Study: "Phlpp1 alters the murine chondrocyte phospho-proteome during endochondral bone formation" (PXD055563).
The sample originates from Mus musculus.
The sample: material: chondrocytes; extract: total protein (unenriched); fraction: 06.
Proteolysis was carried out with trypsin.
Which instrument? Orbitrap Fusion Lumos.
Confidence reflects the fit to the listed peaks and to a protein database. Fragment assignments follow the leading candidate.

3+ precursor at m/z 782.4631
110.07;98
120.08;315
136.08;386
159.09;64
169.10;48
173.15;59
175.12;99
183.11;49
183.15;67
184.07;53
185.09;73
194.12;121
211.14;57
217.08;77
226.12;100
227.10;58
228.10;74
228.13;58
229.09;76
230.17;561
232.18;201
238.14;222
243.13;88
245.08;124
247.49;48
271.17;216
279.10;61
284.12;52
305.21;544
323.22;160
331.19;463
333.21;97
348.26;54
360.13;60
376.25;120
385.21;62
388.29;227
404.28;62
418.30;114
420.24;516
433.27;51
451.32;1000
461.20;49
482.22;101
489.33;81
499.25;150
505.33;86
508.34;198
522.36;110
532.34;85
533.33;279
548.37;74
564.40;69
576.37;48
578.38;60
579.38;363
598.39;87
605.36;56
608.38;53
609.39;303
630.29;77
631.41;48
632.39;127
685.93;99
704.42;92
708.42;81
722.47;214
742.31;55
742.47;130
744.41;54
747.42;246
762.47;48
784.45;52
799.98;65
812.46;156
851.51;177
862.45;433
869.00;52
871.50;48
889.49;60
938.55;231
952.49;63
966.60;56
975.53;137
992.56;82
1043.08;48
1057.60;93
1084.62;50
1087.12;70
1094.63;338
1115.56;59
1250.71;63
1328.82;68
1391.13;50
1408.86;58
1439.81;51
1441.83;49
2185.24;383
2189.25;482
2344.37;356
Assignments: y1 at 451.32, y2 at 508.34, y3 at 609.39, y4 at 722.47, y5 at 851.51, y6 at 938.55, y7^2 at 685.93, y8^2 at 742.47, y9^2 at 799.98, b1 at 420.24, b2 at 533.33, b3 at 632.39, b4 at 747.42, b5 at 862.45, b6 at 975.53, b7^2 at 704.42, b9^2 at 812.46, b10^2 at 869.00, a2 at 505.33, internal-LK[+304.2071]SE at 762.47, cleaved tag at 305.21
Peptide: [+304.2071]-DLVDDLK[+304.2071]SELTGK[+304.2071] [99%]
Modifications: a TMTpro tag on the N-terminus, a TMTpro tag on K7 and a TMTpro tag on K13
Calculated monoisotopic mass: 2344.3671 Da
Matched intensity: 36%
Cleavages seen: 12 of 12
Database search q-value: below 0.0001
Source protein: Annexin A5 (Anxa5, P48036)
Protein positions: 62-74
Neutral mass: 2344.367 Da